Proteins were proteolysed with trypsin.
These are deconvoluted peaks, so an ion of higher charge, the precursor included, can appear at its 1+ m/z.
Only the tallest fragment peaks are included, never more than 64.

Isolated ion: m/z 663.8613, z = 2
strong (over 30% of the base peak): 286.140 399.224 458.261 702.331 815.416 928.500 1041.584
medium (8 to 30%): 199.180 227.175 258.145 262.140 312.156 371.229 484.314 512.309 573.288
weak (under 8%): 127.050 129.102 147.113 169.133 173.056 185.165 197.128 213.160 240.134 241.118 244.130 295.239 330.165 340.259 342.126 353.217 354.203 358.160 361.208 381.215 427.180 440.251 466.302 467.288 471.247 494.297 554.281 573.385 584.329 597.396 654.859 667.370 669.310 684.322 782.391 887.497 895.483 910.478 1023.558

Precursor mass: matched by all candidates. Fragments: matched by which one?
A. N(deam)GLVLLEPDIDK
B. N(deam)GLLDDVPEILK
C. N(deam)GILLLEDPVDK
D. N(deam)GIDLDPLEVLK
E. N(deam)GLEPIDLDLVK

C fits best.

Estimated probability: 0.98
Peak identities: 815.42: y7 | 928.50: y8 | 458.26: y4 | 286.14: b3 | 1041.58: y9 | 702.33: y6 | 399.22: b4 | 258.15: a3 | 573.29: y5 | 371.23: a4 | 262.14: y2 | 484.31: a5 | 227.18: internal IL | 312.16: internal DPV | 512.31: b5 | 199.18: internal IL-CO | 684.32: y6-H2O | 427.18: internal DPVD | 173.06: b2 | 381.22: b4-H2O | 147.11: y1 | 340.26: internal ILL | 440.25: y4-H2O | 358.16: internal LED | 471.25: internal LLED | 361.21: y3 | 169.13: internal PV-CO | 197.13: internal PV | 494.30: b5-H2O | 129.10: y1-H2O | 244.13: y2-H2O | 654.86: prec-H2O(2+)